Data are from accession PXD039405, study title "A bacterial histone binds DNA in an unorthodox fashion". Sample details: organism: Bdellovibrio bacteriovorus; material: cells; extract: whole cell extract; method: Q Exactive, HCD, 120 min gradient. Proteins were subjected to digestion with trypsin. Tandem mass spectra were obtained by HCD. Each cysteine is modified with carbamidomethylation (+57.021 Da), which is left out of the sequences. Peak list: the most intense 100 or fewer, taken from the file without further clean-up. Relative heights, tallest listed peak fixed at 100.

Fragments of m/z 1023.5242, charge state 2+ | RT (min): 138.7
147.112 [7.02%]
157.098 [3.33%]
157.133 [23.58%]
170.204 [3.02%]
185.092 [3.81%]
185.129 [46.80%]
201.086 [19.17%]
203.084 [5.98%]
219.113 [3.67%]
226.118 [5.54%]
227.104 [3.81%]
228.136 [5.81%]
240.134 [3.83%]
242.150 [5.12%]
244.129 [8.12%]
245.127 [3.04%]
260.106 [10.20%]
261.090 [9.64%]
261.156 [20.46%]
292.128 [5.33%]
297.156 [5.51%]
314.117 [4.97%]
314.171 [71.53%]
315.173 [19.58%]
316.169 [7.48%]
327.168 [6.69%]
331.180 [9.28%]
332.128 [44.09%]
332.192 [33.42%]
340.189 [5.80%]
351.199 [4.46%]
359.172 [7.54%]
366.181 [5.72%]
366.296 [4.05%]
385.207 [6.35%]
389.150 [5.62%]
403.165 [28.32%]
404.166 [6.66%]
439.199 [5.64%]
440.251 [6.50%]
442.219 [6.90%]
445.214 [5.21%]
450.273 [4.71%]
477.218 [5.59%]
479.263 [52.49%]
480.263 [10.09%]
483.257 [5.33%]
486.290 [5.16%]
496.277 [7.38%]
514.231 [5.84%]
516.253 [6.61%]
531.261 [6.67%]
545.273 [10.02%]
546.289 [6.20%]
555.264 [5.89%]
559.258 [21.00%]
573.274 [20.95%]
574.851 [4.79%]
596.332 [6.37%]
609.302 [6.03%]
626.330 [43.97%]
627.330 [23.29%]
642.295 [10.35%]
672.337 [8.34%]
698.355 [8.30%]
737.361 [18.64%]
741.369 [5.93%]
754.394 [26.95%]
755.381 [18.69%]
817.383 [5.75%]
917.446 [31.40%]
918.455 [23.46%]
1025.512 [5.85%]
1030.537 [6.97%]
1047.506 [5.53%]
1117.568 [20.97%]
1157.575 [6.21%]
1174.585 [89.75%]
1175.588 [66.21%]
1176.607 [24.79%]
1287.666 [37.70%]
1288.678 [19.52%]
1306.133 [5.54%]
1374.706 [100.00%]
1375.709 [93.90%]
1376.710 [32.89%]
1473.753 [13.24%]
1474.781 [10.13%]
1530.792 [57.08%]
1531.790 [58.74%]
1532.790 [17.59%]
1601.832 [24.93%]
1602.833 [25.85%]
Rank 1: IAEMAGVSIGSLYQFFANK (very strong)
PTMs: none
Molecular formula: C94H144N22O27S
Calculated mass: 2045.0292 Da
Error: +2.3 ppm
Explained intensity: 84%
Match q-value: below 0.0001
Residues whose order the peaks leave open: I1-A2
Annotated peaks: 1374.706 is y12 | 1375.709 is y12 iso1 | 1174.585 is y10 | 314.171 is b3 | 1175.588 is y10 iso1 | 1531.790 is y14 iso1 | 1530.792 is y14 | 479.263 is y4 | 185.129 is b2 | 332.128 is int(AEM) | 626.330 is y5 | 1287.666 is y11 | 332.192 is y3 | 1376.710 is y12 iso2 | 917.446 is y7 | 403.165 is int(AEMA) | 754.394 is y6 | 1602.833 is y15 iso1 | 1601.832 is y15 | 157.133 is a2 | 918.455 is y7 iso1 | 627.330 is y5 iso1 | 1117.568 is y9 | 573.274 is b6 | 261.156 is y2 | 315.173 is b3 iso1 | 1288.678 is y11 iso1 | 201.086 is int(AE) | 737.361 is y6-17 | 1532.790 is y14 iso2 | 1473.753 is y13 | 260.106 is int(MAG) | 480.263 is y4 iso1 | 545.273 is a6 | 261.090 is int(EM) | 672.337 is b7 | 244.129 is y2-17 | 359.172 is int(MAGV) | 147.112 is y1 | 1030.537 is y8 | 404.166 is int(AEMA) iso1 | 516.253 is b5 | 1157.575 is y10-17 | 609.302 is y5-17 | 203.084 is int(MA) | 741.369 is b8-18 | 555.264 is b6-18 | 228.136 is int(AGV) | 366.181 is int(FFA) | 439.199 is int(YQF) | 389.150 is int(EMAG) | 292.128 is int(YQ) | 445.214 is b4 | 314.117 is int(AEM-18) | 219.113 is int(FA) | 157.098 is int(GV)